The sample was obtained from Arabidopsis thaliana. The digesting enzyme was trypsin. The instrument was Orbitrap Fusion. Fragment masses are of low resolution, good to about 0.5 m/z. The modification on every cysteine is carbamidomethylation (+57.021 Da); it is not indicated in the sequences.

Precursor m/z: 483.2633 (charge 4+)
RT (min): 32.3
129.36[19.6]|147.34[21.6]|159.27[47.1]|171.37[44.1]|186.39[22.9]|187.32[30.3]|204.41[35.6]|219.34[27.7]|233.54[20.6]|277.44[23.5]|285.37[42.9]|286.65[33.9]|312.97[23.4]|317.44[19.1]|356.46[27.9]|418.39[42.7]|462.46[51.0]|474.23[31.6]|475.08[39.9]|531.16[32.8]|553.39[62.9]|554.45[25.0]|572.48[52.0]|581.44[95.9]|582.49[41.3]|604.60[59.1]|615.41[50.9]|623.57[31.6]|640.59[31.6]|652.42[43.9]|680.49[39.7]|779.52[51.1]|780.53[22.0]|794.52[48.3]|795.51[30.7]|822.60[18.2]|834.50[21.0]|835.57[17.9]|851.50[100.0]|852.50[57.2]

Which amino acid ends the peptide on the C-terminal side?
K, lysine.

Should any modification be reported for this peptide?
No, nothing to report.

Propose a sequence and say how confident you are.
SPRPDVAFTHHLPASGLK
Chance of being right: 0.99

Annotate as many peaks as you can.
553.39 b5
604.60 y11(2+)
572.48 y6
615.41 y17(3+)
171.37 b3(2+)
652.42 b6
531.16 y10(2+)
623.57 b11(2+)
554.45 b5 13C
277.44 b5(2+)
147.34 y1
317.44 y3
822.60 y8

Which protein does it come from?
Subtilisin-like protease SBT4.12 (SBT4.12, Q8L7D2), residues 413 to 430 (shared; other genes: 4).

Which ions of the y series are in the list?
y1, y3, y6, y8, y10, y11 and y17.

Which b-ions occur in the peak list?
b3, b5, b6 and b11.

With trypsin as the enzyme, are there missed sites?
The peptide contains none.